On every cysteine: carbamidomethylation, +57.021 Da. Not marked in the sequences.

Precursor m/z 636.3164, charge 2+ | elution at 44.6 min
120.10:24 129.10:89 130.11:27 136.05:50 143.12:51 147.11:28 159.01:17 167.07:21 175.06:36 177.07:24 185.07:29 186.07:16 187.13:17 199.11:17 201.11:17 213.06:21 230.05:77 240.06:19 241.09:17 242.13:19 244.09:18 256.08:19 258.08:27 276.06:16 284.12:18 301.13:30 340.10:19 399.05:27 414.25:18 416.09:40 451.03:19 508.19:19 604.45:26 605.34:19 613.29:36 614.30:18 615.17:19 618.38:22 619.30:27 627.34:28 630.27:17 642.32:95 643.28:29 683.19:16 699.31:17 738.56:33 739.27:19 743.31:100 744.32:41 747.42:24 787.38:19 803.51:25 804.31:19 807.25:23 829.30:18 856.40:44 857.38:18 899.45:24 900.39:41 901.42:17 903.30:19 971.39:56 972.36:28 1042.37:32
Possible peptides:
#1 DNADITPEQLR (0.99)
PTMs: none
Calculated mass: 1270.6153 Da
Mass error: +2.3 ppm
Bonds covered: 6 of 10
Protein match: Acetyl-coenzyme A synthetase (A0A913XKK6)
Protein's organism: Exaiptasia diaphana
Precursor neutral mass: 1270.618 Da
Residues whose order the peaks leave open: D1-N2, P7-L10
Ions assigned:
  743.31 y6
  642.32 y5
  230.05 b2
  971.39 y8
  856.40 y7
  744.32 y6 13C
  416.09 b4
  175.06 y1
  1042.37 y9
  301.13 b3
  643.28 y5 13C
  627.34 prec-18^2
  972.36 y8 13C
  399.05 b4-17
  213.06 b2-17
  284.12 b3-17
  857.38 y7 13C
  699.31 a7
  630.27 b6

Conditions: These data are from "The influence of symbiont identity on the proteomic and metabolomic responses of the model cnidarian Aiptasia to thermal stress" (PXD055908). Taxon: Exaiptasia diaphana. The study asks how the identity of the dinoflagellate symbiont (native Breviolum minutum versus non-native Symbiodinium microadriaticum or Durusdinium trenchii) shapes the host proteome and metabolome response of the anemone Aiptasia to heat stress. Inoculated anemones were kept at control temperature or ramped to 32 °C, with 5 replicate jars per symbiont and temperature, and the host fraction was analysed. Experimental condition: material: host tissue fraction (symbionts removed). The peptides come from proteins digested with trypsin. Fragmentation was carried out by HCD, with Orbitrap Fusion Lumos as the instrument. Fragment tolerance: 0.5 m/z.